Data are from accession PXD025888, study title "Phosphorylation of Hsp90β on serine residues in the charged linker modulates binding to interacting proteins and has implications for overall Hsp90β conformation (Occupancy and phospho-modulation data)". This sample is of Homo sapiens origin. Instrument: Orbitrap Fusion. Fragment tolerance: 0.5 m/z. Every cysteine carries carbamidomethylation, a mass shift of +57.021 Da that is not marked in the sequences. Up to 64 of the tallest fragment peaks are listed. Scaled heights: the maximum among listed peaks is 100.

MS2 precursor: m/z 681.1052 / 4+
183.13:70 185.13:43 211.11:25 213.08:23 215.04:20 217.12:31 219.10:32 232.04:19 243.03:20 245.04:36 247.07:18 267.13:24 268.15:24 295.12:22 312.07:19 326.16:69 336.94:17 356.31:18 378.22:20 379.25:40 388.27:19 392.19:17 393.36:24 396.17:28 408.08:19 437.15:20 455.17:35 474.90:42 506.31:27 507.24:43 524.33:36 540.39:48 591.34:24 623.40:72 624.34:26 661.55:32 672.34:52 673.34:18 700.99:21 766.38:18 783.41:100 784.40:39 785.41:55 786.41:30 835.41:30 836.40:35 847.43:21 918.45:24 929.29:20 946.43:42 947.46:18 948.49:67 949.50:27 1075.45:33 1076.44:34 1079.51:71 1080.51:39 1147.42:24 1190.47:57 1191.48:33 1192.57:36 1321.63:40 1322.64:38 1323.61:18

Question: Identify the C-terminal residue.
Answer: Lysine, symbol K.

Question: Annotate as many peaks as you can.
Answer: 268.15 -> y2; 312.07 -> y5²⁺; 336.94 -> b6²⁺; 378.22 -> y3-H2O; 392.19 -> y6²⁺; 393.36 -> b7²⁺; 396.17 -> y3; 474.90 -> b8²⁺; 506.31 -> y4-H2O; 524.33 -> y4; 540.39 -> b9²⁺; 623.40 -> y5; 624.34 -> y5 M+1; 661.55 -> b11²⁺; 672.34 -> b6; 673.34 -> b6 M+1; 700.99 -> y11²⁺ or b12-H2O²⁺; 766.38 -> b13²⁺ or y6-NH3; 783.41 -> y6; 784.40 -> y6 M+1; 785.41 -> b7; 786.41 -> b7 M+1; 946.43 -> y7; 947.46 -> y7 M+1; 948.49 -> b8; 949.50 -> b8 M+1; 1075.45 -> y8; 1079.51 -> b9; 1080.51 -> b9 M+1; 1190.47 -> y9; 1191.48 -> y9 M+1; 1192.57 -> b10; 1321.63 -> b11; 1322.64 -> b11 M+1

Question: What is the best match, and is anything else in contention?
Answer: K(+8.01)HGLEVIYMIEPIDEYCVQQLK(+8.01)
Assignment confidence: 0.99
Other possibilities: none in contention

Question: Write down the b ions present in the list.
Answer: b6, b7, b8, b9, b10 and b11.

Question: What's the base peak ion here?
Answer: At m/z 783.41: y6, corresponding to the last 6 residues (CVQQLK), charge 1+.